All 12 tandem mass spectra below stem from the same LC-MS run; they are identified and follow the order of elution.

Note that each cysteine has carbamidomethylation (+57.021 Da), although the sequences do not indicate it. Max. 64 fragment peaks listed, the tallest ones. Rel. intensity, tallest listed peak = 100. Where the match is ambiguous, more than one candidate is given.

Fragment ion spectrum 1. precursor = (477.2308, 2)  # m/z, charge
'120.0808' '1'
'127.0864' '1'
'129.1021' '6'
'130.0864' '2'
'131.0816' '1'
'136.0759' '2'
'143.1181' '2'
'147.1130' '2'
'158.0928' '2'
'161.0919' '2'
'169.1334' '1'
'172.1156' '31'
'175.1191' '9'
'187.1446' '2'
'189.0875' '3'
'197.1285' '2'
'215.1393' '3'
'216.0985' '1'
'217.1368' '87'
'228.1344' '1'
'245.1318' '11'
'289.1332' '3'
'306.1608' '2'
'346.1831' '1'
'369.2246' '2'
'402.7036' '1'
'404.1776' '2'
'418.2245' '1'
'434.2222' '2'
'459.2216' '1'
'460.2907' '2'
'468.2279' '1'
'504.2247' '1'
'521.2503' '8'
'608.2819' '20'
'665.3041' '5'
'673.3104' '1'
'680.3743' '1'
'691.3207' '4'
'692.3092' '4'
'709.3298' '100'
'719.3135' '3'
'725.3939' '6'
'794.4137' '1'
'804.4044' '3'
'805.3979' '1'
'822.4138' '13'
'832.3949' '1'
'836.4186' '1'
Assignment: MITSSQMR
P(correct): 0.99
Labelled peaks:
ion	m/z
y6	709.3298
a2	217.1368
y5	608.2819
y7	822.4138
b2	245.1318
y1	175.1191
y4	521.2503
y6-H2O	691.3207
y6-NH3	692.3092
y7-H2O	804.4044
internal IT	215.1393
y2-NH3	289.1332
internal TS	189.0875
internal TS-CO	161.0919
internal TSSQ	404.1776
y3	434.2222
y2	306.1608
y1-NH3	158.0928
internal IT-CO	187.1446
internal IT-H2O	197.1285
b3	346.1831
p-H2O 2+	468.2279
internal SQ	216.0985
y4-NH3	504.2247
y7-H2O 2+	402.7036

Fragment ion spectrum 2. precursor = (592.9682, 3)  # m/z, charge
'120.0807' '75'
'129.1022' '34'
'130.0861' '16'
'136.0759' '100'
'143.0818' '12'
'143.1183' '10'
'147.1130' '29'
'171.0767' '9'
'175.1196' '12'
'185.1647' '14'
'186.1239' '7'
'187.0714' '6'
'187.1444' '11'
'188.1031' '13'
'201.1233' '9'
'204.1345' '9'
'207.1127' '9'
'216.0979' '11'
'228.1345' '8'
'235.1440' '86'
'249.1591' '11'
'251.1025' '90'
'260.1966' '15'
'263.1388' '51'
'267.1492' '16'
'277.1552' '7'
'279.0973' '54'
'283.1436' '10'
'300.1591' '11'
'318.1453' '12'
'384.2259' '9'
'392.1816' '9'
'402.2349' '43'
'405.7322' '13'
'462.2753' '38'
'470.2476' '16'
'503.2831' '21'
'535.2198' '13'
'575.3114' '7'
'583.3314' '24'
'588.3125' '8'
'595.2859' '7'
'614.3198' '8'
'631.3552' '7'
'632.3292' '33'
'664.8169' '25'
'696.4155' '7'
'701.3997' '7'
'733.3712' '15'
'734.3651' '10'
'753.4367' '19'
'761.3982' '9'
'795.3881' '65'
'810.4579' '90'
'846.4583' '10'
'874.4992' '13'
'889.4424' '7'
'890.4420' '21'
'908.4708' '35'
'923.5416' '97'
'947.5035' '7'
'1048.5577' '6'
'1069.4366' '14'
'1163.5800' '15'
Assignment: NTGELVDTTIEEEAKK
P(correct): 0.90
Labelled peaks:
ion	m/z
y1-H2O	129.1022
y1	147.1130
y1-NH3	130.0861
y10	1163.5800
y6	733.3712
a2	188.1031
b2	216.0979
y7	846.4583
b6	614.3198
y8	947.5035
y9	1048.5577
Likely also present: YVIGGILSHAR, charge 2, m/z 593.34; its peaks: y1 175.1196, b2 263.1388, y4 470.2476, y5 583.3314, y6 696.4155, y7 753.4367, y8 810.4579, y9 923.5416

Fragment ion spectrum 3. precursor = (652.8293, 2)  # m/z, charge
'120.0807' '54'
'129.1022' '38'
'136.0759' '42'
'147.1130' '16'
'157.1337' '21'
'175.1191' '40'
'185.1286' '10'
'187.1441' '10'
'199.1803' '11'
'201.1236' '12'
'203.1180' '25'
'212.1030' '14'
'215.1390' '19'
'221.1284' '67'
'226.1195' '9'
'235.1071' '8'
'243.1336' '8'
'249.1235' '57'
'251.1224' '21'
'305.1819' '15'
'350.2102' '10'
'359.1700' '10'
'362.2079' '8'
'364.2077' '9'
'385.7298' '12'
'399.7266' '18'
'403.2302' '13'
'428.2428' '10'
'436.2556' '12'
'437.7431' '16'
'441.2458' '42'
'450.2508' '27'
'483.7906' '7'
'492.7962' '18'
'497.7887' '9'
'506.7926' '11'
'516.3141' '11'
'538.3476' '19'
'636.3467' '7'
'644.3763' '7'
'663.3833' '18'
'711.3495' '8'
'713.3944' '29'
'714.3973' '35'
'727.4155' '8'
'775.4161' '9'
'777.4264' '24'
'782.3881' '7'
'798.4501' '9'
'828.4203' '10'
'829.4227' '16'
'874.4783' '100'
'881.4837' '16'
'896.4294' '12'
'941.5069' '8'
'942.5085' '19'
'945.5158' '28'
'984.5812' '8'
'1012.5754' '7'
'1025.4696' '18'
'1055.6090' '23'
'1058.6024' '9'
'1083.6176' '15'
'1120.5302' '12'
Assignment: AITDEMVIDAAR
P(correct): 0.90
Labelled peaks:
ion	m/z
y1	175.1191
a2	157.1337
y10	1120.5302
b2	185.1286
y7	775.4161
y6	644.3763
Likely also present: FMENAMEIYR, charge 2, m/z 652.29; its peaks: y5 711.3495, y6 782.3881, y7 896.4294, y8 1025.4696

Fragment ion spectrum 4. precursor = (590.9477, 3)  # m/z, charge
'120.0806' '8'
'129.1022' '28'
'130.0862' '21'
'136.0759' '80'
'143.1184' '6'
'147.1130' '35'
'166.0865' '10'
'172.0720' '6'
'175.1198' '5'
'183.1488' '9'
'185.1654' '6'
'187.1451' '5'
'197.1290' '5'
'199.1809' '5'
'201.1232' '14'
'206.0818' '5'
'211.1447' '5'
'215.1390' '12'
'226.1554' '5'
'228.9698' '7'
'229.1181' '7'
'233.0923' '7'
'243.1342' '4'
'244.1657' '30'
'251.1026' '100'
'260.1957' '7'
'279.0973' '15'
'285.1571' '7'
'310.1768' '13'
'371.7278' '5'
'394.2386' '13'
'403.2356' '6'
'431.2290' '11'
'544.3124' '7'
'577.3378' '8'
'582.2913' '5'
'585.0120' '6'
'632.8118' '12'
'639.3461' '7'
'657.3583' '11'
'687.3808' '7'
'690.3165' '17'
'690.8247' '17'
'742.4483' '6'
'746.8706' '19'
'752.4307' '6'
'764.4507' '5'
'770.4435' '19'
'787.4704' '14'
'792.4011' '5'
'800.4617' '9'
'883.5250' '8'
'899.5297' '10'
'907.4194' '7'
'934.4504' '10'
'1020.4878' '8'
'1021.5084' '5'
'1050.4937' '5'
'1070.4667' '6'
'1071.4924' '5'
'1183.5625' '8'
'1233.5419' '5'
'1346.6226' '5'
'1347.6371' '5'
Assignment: DYIDTLYREEYYK
P(correct): 0.99
Labelled peaks:
ion	m/z
a2	251.1026
immonium Y	136.0759
y1	147.1130
y1-H2O	129.1022
y1-NH3	130.0862
y11 2+	746.8706
b2	279.0973
internal ID-CO	201.1232
y2	310.1768
y9 2+	632.8118
internal TL	215.1390
internal ID	229.1181
y7	1050.4937
internal TL-CO	187.1451
internal TL-H2O	197.1290
y8 2+	582.2913

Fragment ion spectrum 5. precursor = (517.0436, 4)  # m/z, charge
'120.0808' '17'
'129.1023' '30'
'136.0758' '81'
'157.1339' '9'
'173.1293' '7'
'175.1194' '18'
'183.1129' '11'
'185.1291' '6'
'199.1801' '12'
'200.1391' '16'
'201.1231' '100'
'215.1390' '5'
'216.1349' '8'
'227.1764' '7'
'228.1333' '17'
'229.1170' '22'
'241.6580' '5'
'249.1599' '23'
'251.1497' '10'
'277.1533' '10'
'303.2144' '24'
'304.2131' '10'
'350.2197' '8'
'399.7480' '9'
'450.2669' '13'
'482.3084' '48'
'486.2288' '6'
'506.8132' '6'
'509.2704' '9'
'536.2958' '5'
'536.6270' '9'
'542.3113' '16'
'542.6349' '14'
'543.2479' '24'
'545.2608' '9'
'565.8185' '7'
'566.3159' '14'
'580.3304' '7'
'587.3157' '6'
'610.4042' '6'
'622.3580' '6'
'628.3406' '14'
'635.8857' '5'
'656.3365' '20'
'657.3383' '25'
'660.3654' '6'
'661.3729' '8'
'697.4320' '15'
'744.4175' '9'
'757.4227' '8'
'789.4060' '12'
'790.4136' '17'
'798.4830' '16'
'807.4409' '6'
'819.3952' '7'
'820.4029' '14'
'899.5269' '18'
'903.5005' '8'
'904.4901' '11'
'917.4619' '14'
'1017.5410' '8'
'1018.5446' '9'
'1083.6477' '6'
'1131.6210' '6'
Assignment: DLVLHSMSVALTTSKPPLR
P(correct): 0.99
Labelled peaks:
ion	m/z
a2	201.1231
y4	482.3084
b2	229.1170
y8	899.5269
y1	175.1194
y7	798.4830
y6	697.4320
y8 2+	450.2669
y7 2+	399.7480
y14 2+	744.4175
internal VLH	350.2197
y5	610.4042
y9 2+	506.8132
y10	1083.6477
y4 2+	241.6580

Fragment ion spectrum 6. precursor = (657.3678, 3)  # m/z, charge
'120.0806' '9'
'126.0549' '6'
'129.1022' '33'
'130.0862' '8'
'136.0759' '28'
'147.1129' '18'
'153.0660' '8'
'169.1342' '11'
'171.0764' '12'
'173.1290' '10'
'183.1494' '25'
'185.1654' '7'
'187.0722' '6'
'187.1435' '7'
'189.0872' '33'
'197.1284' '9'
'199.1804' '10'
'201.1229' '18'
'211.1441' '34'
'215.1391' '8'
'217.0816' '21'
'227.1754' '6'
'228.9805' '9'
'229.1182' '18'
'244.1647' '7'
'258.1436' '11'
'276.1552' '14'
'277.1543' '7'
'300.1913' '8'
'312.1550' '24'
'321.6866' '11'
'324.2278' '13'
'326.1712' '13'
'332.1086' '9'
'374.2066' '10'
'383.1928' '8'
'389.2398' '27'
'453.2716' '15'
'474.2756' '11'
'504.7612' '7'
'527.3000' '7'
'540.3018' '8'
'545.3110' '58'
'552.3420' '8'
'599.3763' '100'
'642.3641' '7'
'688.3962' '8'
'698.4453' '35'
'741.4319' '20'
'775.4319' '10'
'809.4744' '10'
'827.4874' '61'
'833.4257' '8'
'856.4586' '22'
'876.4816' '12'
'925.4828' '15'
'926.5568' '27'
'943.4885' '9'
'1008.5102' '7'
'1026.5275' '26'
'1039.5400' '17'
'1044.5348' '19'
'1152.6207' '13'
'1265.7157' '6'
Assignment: KTLMAPVDSTVEVPIIEK
P(correct): 0.99
Labelled peaks:
ion	m/z
y5	599.3763
y7	827.4874
b5	545.3110
y6	698.4453
internal PI	211.1441
internal ST	189.0872
y1-H2O	129.1022
y3	389.2398
y8	926.5568
b10-H2O	1026.5275
internal PI-CO	183.1494
internal PVD	312.1550
b8	856.4586
b7	741.4319
b10	1044.5348
y1	147.1129
internal TV	201.1229
internal VE	229.1182
b9-H2O	925.4828
internal PIIE	453.2716
y2	276.1552
internal PII	324.2278
internal EVP	326.1712
internal ST-H2O	171.0764
b6 2+	321.6866
internal PV-CO	169.1342
b4	474.2756
y2-H2O	258.1436
internal TV-CO	173.1290
y7-H2O	809.4744
internal II-CO	199.1804
internal PV	197.1284
b9	943.4885
y1-NH3	130.0862
internal APVD	383.1928
y5 2+	300.1913
internal TL	215.1391
internal TL-CO	187.1435
b5-H2O	527.3000
b6	642.3641
internal II	227.1754

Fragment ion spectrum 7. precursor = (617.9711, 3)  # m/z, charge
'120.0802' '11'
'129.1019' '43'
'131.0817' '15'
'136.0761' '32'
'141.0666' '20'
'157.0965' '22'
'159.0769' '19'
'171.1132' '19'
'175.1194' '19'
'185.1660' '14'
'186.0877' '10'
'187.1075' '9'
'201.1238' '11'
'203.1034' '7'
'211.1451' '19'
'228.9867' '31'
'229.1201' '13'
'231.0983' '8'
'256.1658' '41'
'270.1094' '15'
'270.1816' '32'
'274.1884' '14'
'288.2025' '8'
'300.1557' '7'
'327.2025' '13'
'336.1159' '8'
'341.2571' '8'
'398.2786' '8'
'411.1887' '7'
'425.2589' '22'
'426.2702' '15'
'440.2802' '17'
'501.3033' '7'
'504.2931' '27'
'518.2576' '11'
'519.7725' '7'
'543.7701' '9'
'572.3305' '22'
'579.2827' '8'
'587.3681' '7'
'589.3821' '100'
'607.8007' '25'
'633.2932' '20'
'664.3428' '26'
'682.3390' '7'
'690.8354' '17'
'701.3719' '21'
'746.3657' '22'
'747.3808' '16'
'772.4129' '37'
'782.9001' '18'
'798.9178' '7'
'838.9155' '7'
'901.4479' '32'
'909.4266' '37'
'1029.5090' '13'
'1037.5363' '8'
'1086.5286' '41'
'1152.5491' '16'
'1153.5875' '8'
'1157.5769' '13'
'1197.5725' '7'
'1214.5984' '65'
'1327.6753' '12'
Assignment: GTEALDLDKYLDDEVR
P(correct): 0.99
Labelled peaks:
ion	m/z
y7	909.4266
immonium Y	136.0761
y6	746.3657
b2-H2O	141.0666
y5	633.2932
y1	175.1194
b2	159.0769
y13 2+	782.9001
y11 2+	690.8354
y12 2+	747.3808
y9	1152.5491
b3-H2O	270.1094
a2	131.0817
y2	274.1884
y4	518.2576
y8	1037.5363
b7-H2O	682.3390
y14-NH3 2+	838.9155
internal ALD	300.1557
Likely also present: VGVLGVIGAGQEAEFHIR, charge 3, m/z 618.01; its peaks: b2 157.0965, b3 256.1658, y2 288.2025, b5 426.2702, y4 572.3305, y5 701.3719, y6 772.4129, y8 1029.5090, y9 1086.5286, y10 1157.5769, y11 1214.5984, y12 1327.6753

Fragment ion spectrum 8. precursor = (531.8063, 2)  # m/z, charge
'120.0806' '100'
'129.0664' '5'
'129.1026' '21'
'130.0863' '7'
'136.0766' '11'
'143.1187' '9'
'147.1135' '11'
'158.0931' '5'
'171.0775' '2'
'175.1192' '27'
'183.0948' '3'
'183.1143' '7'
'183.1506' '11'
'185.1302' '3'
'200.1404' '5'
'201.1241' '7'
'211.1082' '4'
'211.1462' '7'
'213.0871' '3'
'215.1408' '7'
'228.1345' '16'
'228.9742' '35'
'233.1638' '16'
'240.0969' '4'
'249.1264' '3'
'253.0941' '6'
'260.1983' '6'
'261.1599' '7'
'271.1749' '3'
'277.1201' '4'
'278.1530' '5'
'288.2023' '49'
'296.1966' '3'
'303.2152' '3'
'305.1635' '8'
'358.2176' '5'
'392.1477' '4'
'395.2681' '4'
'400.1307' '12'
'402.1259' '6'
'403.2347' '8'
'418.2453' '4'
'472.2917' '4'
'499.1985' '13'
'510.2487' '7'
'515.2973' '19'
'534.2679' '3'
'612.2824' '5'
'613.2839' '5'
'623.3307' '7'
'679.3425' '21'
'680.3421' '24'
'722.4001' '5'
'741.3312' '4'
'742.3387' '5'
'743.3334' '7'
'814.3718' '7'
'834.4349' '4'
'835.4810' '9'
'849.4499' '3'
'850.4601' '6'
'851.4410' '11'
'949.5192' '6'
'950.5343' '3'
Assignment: INLVLTMMK
P(correct): 0.90
Labelled peaks:
ion	m/z
y1-H2O	129.1026
b2	228.1345
y1	147.1135
y7	835.4810
y4	510.2487
y5	623.3307
y1-NH3	130.0863
y8	949.5192
a2	200.1404
y2	278.1530
y6	722.4001
y7 2+	418.2453
b2-NH3	211.1082

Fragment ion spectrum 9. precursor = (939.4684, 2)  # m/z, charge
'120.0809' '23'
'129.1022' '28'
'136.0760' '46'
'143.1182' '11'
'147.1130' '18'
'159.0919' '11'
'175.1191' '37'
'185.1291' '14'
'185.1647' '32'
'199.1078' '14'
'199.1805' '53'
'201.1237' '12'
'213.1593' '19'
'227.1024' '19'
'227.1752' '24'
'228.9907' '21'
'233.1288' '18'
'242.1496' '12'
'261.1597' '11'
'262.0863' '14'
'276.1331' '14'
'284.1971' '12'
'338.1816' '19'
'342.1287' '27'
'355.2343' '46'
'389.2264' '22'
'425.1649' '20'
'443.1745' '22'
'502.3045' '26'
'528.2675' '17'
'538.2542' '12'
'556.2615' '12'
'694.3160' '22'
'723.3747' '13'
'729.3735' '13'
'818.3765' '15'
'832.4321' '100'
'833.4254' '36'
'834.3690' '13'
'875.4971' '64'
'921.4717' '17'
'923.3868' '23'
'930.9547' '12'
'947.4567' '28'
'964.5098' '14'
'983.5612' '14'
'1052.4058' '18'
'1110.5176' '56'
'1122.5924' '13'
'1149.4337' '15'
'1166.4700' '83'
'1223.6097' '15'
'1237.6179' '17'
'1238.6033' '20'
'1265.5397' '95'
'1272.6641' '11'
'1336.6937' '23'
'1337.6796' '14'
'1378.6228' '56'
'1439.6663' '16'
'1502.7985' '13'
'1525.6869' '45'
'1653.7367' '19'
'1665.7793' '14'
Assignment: LVPEDTIYDPEVFQGR
P(correct): 0.90
Labelled peaks:
ion	m/z
y7	832.4321
y9	1110.5176
immonium Y	136.0760
y1	175.1191
a2	185.1647
y8	947.4567
internal PED	342.1287
immonium F	120.0809
internal PEDT	443.1745
b2	213.1593
y12	1439.6663
y10	1223.6097
y14	1665.7793
internal PEDTI	556.2615
p-NH3 2+	930.9547
Likely also present: IIQFLVNENDFNEER, charge 2, m/z 940.46; its peaks: b2 227.1752, b3 355.2343, b4 502.3045, y5 694.3160, y7 923.3868, y9 1166.4700, y10 1265.5397, y11 1378.6228, y12 1525.6869

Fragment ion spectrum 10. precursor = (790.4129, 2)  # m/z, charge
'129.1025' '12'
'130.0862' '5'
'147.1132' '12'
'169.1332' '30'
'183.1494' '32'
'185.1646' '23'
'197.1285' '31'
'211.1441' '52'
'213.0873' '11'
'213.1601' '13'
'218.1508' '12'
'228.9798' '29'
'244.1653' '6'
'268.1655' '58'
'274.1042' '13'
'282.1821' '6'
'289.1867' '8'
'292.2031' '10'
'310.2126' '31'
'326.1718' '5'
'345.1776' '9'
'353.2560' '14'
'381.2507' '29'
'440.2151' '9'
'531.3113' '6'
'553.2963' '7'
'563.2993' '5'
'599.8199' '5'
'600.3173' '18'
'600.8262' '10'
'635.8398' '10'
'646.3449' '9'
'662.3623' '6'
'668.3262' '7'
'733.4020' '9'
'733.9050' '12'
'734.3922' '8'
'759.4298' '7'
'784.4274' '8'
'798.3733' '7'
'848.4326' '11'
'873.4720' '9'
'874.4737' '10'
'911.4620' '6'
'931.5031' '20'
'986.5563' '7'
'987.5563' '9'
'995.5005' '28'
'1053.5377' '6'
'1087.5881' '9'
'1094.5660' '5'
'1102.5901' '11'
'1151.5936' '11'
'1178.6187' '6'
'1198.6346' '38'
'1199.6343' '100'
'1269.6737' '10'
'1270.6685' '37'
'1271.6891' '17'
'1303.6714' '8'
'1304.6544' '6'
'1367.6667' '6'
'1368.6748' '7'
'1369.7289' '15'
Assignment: VLSEGVFDAVIM(ox)GAR
P(correct): 0.90
Labelled peaks:
ion	m/z
b13-CH4SO	1270.6685
y9	995.5005
a2	185.1646
y9-CH4SO	931.5031
b2	213.1601
y8	848.4326
y11	1151.5936
y11-CH4SO	1087.5881
y7	733.4020
y13-CH4SO	1303.6714
y13 isotope	1368.6748
y13	1367.6667
b3-H2O	282.1821
y6	662.3623
y10	1094.5660
y5	563.2993

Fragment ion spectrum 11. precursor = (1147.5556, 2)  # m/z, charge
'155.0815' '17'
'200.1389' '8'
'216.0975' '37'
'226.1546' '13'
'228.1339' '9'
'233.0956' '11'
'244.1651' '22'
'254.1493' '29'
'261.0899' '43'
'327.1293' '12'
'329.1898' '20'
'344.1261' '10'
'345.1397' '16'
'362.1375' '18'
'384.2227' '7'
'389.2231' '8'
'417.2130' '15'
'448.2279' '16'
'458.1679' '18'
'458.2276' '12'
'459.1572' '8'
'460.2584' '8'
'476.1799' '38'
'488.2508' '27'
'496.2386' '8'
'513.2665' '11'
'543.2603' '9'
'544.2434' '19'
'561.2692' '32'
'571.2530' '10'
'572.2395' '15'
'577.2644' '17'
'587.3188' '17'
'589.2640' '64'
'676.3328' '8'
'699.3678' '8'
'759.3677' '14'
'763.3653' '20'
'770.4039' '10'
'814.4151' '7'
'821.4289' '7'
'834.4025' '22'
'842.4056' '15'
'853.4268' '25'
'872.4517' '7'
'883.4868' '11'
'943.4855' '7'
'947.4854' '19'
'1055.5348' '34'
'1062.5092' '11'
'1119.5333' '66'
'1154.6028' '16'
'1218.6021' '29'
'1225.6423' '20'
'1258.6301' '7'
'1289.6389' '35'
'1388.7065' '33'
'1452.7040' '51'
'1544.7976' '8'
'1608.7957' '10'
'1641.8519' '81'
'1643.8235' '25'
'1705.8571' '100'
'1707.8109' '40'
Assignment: METNLPGVYAVGDIASVEGM(ox)PK
P(correct): 0.99
Labelled peaks:
ion	m/z
y17	1705.8571
y17-CH4SO	1641.8519
y11	1119.5333
b5	589.2640
y14	1452.7040
b2	261.0899
b4	476.1799
internal TN	216.0975
y13	1289.6389
y11-CH4SO	1055.5348
y14-CH4SO	1388.7065
a5	561.2692
y12	1218.6021
internal PGV	254.1493
internal PGVYA	488.2508
y17 2+	853.4268
y8	834.4025
y2	244.1651
y7	763.3653
y13-CH4SO	1225.6423
y9	947.4854
b4-H2O	458.1679
b3	362.1375
internal PGVYAV	587.3188
internal PG	155.0815
y5	577.2644
internal ETN	345.1397
y12-CH4SO	1154.6028
b8	842.4056
internal PGVY	417.2130
b5-NH3	572.2395
y2-H2O	226.1546
internal ETN-H2O	327.1293
internal ETNL	458.2276
a2	233.0956
y10	1062.5092
y5-CH4SO	513.2665
y9-CH4SO	883.4868
b3-H2O	344.1261
y8-CH4SO	770.4039
y16	1608.7957
b5-H2O	571.2530
internal NL	228.1339
internal NL-CO	200.1389
b4-NH3	459.1572
y16-CH4SO	1544.7976
y6	676.3328
y7-CH4SO	699.3678
y17-CH4SO 2+	821.4289
a8	814.4151
y4-CH4SO	384.2227

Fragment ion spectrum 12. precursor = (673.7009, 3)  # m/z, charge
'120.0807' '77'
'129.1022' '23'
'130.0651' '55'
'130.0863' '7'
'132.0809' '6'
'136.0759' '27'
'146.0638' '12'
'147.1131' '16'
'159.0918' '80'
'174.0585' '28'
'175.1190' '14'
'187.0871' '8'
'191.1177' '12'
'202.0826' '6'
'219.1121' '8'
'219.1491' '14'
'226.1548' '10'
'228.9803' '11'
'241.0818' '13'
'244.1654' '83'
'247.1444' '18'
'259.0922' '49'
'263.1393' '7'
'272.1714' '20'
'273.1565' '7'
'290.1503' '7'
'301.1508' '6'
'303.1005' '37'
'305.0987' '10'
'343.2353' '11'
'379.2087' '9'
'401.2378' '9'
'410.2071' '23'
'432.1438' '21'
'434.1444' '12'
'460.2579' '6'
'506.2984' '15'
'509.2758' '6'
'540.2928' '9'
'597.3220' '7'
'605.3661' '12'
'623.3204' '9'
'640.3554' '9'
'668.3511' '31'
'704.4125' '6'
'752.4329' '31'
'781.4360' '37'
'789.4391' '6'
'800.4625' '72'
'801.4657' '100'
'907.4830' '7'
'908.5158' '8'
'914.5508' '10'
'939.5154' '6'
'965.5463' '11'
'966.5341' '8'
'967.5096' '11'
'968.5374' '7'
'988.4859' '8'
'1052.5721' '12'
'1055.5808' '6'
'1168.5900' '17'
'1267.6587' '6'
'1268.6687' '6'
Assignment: FAALHGALWSGGVFVYVPK
P(correct): 0.99
Labelled peaks:
ion	m/z
y2	244.1654
immonium W	159.0918
immonium F	120.0807
b8	781.4360
b7	668.3511
y6	752.4329
immonium Y	136.0759
y1-H2O	129.1022
internal FVY	410.2071
internal VF	247.1444
b12	1168.5900
y1	147.1131
y4	506.2984
internal VF-CO	219.1491
y10	1052.5721
a2	191.1177
y5	605.3661
y9	965.5463
b9	967.5096
y3	343.2353
y2-H2O	226.1548
internal ALHG	379.2087
b5	540.2928
a7	640.3554
b2	219.1121
y8	908.5158
b3	290.1503
internal VY	263.1393
y1-NH3	130.0863
internal SGG	202.0826
internal VFVY	509.2758
b13 isotope	1268.6687
a9	939.5154
internal SGGV	301.1508
b13	1267.6587

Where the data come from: Experimental condition: organism: Metallosphaera javensis and Candidatus Micrarchaeota ARM-1; material: whole cells; treatment: co-culture with symbiont ARM-1. Digestion protease: trypsin. How were the spectra acquired? On Orbitrap Exploris 480, using HCD.